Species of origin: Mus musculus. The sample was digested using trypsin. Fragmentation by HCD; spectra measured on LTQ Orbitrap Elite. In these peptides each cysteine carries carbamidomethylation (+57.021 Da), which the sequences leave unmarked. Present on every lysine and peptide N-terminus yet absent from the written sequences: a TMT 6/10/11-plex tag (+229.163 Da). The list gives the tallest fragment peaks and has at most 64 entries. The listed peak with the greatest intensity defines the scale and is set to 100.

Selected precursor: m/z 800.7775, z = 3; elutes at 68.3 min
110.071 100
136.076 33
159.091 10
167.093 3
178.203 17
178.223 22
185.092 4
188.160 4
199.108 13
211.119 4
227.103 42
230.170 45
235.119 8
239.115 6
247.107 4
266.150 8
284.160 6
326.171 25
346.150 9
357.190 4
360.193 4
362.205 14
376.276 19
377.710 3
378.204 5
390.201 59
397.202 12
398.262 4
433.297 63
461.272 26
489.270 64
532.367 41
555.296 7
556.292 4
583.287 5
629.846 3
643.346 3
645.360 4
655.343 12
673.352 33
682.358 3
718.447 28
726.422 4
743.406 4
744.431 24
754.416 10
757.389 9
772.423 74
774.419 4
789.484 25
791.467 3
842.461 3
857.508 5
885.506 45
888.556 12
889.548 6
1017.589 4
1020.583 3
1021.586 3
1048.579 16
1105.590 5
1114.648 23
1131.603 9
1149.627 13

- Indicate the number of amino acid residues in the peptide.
  Residues: 17.

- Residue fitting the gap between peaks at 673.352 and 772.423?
  The observed gap, 99.071, agrees with the residue mass of valine (V), 99.068.

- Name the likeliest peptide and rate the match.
  CVPSVIYTHPEVAWVGK 0.99

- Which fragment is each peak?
  110.071 imm(H); 772.423 b(5); 489.270 b(2); 433.297 y(2); 390.201 b(1); 885.506 b(6); 230.170 whole tag; 227.103 internal-PE; 532.367 y(3); 673.352 b(4); 136.076 imm(Y); 718.447 y(4); 461.272 a(2); 789.484 y(5); 326.171 internal-PEV; 744.431 a(5); 1114.648 y(8); 376.276 y(1); 1048.579 b(7); 362.205 a(1); 199.108 internal-PE-CO; 1149.627 b(8); 888.556 y(6); 655.343 b(4)-H2O; 159.091 imm(W); 754.416 b(5)-H2O; 1131.603 b(8)-H2O; 235.119 internal-HP; 266.150 internal-VPS-H2O; 284.160 internal-VPS; 239.115 internal-TH; 378.204 internal-IYT; 583.287 internal-PEVAW; 857.508 a(6); 211.119 internal-TH-CO; 357.190 internal-VAW; 645.360 a(4); 185.092 internal-PS; 1017.589 y(7); 360.193 internal-IYT-H2O; 1021.586 a(7) isotope; 682.358 internal-PEVAWV; 1020.583 a(7)

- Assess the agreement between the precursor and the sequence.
  Theoretical m/z = 800.7765, thus error = +1.2 ppm.